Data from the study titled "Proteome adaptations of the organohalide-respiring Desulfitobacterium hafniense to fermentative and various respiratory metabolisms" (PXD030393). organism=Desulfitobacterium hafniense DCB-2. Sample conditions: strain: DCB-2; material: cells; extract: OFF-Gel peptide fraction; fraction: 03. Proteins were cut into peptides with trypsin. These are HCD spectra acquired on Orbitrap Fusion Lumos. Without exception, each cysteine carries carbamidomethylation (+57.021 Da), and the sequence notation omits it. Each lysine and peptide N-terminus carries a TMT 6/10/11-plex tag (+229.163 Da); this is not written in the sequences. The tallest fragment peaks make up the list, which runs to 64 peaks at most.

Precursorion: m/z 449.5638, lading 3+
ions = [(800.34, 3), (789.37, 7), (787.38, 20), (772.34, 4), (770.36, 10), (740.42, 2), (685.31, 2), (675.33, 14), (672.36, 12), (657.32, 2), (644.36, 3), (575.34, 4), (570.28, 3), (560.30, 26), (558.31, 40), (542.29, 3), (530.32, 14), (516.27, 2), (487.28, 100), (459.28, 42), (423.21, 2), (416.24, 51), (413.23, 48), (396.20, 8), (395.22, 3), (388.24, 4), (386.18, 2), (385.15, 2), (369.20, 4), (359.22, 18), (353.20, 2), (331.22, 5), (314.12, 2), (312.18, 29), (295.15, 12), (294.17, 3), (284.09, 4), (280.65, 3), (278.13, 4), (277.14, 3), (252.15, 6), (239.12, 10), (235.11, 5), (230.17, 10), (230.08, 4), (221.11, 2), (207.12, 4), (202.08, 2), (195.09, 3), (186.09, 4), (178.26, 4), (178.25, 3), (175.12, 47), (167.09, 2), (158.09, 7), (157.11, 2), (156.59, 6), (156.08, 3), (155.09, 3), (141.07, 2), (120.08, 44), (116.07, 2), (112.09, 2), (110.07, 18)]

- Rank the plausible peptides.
  EGAANDFTHR
How sure: confident

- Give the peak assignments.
  Imm-H 110.07
Imm-R-NH3 112.09
Imm-F 120.08
y2++ 156.59
y1-H2O+ 157.11
y1-NH3+ 158.09
y1+ 175.12
internal AN 186.09
internal ND-CO 202.08
y3++ 207.12
internal TH-H2O 221.11
internal ND 230.08
cleaved tag 230.17
internal TH 239.12
y4++ 280.65
y2-H2O+ 294.17
y2-NH3+ 295.15
y2+ 312.18
a1+ 331.22
b1+ 359.22
y6-H2O++ 386.18
a2+ 388.24
y3-H2O+ 395.22
y3-NH3+ 396.20
y3+ 413.23
b2+ 416.24
a3+ 459.28
b3+ 487.28
a4+ 530.32
y4-H2O+ 542.29
b4+ 558.31
y4+ 560.30
a5+ 644.36
y5-H2O+ 657.32
b5+ 672.36
y5+ 675.33
b6-NH3+ 770.36
y6-NH3+ 772.34
b6+ 787.38
y6+ 789.37

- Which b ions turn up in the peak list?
  b1, b2, b3, b4, b5 and b6.

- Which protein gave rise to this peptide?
  Chaperone protein HtpG (htpG, Q24VT7), residues 372 to 381.

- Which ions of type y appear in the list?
  y1, y2, y3, y4, y5 and y6.